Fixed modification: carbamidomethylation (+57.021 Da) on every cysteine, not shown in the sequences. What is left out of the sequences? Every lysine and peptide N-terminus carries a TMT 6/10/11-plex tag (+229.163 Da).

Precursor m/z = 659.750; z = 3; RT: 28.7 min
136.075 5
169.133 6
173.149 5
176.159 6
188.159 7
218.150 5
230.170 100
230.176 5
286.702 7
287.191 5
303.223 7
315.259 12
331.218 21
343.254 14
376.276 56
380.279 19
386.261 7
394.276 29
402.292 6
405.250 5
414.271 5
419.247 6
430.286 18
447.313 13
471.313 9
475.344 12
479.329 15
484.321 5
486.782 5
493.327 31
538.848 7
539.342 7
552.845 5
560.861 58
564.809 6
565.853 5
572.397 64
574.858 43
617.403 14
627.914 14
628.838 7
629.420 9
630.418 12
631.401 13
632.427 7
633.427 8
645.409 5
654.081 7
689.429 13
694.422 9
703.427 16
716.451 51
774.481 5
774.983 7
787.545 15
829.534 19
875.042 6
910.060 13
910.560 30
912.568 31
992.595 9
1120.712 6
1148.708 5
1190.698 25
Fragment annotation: {"136.075": "immonium Y", "230.170": "cleaved tag", "286.702": "y3++", "303.223": "a1", "331.218": "b1", "376.276": "y1", "394.276": "b3++", "402.292": "a2", "430.286": "b2", "475.344": "y2", "484.321": "b5-H2O++", "493.327": "b5++", "565.853": "b6-H2O++", "572.397": "y3", "574.858": "b6++", "631.401": "b7++", "654.081": "precursor-NH3+++", "694.422": "b9-H2O++", "703.427": "b9++", "716.451": "y5", "774.481": "y10++", "774.983": "y10++ isotope", "787.545": "b3", "829.534": "y6", "992.595": "y7", "1120.712": "a6", "1148.708": "b6", "1190.698": "y9"}
Peptide: TVKPTYIGSPVK
Est. probability: 99%
PTMs: only the fixed ones
Elemental formula: C84[13C]12H160N17[15N]3O23
Share of listed intensity explained: 60%
Bonds covered: 9 of 11
From protein: MAP7 domain-containing protein 2 (Map7d2, D4A4L4)
Location: 333-344
Taxon: Rattus norvegicus
Precursor neutral mass: 1976.228 Da
Stretches of unproven order: P4-T5, G8-S9

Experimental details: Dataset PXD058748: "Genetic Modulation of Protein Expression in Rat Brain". Organism: Rattus norvegicus. Digestion of the proteins employed trypsin. Spectra were recorded on Orbitrap Fusion using HCD fragmentation.